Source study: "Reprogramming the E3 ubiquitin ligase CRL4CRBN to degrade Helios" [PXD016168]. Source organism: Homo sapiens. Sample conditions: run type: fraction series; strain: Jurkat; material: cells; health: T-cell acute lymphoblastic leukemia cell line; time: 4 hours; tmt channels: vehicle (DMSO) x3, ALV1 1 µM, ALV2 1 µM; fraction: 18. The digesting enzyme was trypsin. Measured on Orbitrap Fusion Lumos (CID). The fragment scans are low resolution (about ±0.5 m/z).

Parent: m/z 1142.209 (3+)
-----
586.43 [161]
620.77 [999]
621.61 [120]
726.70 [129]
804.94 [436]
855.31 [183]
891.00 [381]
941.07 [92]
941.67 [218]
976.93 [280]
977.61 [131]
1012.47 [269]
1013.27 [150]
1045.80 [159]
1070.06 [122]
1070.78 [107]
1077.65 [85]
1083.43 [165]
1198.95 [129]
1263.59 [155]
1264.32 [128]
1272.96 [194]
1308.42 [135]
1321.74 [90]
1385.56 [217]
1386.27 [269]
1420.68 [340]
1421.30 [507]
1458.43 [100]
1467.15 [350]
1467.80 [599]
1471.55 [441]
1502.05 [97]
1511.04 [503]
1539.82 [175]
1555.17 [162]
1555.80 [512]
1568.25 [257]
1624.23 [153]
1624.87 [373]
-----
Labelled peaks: b(4) = 586.43, b(8)²⁺ = 620.77, b(10)²⁺ = 726.70, b(12)²⁺ = 804.94, b(13)²⁺ = 855.31, b(14)²⁺ = 891.00, b(15)²⁺ = 941.07, b(16)²⁺ = 976.93, b(17)²⁺ = 1012.47, b(18)²⁺ = 1070.06, b(20)²⁺ = 1198.95, b(24)²⁺ = 1467.15, y(28)²⁺ = 1555.17, b(28)²⁺ = 1624.23
Putative IDs: {"[TMT6plex]-SPATPQAK[TMT6plex]PDGVTATAADEEEDEYSGGLC[Carbamidomethyl]": "very high, 99%"}
PTMs: a TMT 6/10/11-plex tag on the N-terminus, a TMT 6/10/11-plex tag on K8 and carbamidomethylation on C29
Intensity explained: 38%
Bond coverage: 14 of 28
From protein: Gamma-soluble NSF attachment protein (NAPG, Q99747)
Protein's organism: Homo sapiens
Observed mass: 3423.605 Da
Residues the ladder does not order: P2-T4, P5-K8, P9-D10, G11-V12, E21-Y24, S25-L28